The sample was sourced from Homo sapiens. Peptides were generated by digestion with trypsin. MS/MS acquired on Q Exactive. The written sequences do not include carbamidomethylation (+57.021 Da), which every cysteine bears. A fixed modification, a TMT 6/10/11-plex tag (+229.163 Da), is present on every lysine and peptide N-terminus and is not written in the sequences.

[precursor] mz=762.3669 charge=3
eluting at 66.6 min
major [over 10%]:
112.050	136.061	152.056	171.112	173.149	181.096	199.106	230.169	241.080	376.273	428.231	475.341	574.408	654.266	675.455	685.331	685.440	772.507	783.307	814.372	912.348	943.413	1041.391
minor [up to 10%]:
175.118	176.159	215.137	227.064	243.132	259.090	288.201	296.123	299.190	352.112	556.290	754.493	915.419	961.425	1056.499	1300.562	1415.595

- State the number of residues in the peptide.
  It has 15 residues.

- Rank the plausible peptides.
  S[+79.9663]EQEEELEDDPTVVK
Probability correct: 99%

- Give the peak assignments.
  171.112 (PT-CO internal); 181.096 (PT-H2O internal); 199.106 (PT internal); 215.137 (EL-CO internal); 230.169 (whole tag); 241.080 (EE-H2O internal); 243.132 (EL internal); 259.090 (EE internal); 376.273 (y1); 428.231 (b2-H3PO4); 475.341 (y2); 556.290 (b3-H3PO4); 574.408 (y3); 654.266 (b3); 675.455 (y4); 685.331 (b4-H3PO4); 754.493 (y5-H2O); 772.507 (y5); 783.307 (b4); 814.372 (b5-H3PO4); 912.348 (b5); 943.413 (b6-H3PO4); 1041.391 (b6); 1056.499 (b7-H3PO4); 1300.562 (b9-H3PO4); 1415.595 (b10-H3PO4)